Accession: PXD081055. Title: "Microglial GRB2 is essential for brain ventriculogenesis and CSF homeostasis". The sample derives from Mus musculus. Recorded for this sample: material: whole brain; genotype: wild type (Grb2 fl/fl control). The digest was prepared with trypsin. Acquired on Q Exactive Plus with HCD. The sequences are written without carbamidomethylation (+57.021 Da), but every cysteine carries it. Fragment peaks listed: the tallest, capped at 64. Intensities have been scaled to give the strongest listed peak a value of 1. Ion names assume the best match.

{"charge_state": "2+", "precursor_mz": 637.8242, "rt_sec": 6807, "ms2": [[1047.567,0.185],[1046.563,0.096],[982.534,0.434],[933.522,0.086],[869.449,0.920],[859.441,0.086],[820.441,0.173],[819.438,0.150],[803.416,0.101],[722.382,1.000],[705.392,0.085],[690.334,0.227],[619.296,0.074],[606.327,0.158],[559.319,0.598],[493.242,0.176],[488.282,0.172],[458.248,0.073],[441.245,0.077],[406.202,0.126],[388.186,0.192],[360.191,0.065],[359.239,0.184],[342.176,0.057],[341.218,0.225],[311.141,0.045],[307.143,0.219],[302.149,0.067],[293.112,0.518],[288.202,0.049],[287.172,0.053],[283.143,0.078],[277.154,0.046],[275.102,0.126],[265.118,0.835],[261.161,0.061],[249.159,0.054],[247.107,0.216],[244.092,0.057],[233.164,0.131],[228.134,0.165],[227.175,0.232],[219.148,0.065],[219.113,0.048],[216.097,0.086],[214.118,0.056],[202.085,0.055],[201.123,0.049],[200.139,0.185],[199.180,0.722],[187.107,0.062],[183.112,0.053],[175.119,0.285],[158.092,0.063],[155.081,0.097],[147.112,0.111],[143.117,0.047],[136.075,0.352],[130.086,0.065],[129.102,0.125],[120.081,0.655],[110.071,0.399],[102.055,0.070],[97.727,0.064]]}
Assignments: a1 (102.06), imm. F (120.08), imm. Y (136.08), y1-NH3 (158.09), y1 (175.12), LF-CO internal (233.16), YL-CO internal (249.16), LF internal (261.16), a2 (265.12), b2-H2O (275.10), YL internal (277.15), FY-CO internal (283.14), y2 (288.20), b2 (293.11), FY internal (311.14), y3 (359.24), b3-H2O (388.19), y4 (488.28), y5 (559.32), y6 (722.38), y7 (869.45), y8 (982.53)
ID: EYLFYAEALR
Confidence: 0.99
PTMs: none
Theoretical neutral mass: 1273.6343 Da
Matched intensity: 55%
Cleavages seen: 8 of 9
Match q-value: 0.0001
Precursor neutral mass: 1273.634 Da
Probable co-eluting peptide: LININVLSVCK, 2+, precursor 636.87. Ions: y1 (147.11), b2 (227.18), y2 (307.14), b3 (341.22), y4 (493.24), y5 (606.33), y6 (705.39), y7 (819.44), y9 (1046.56)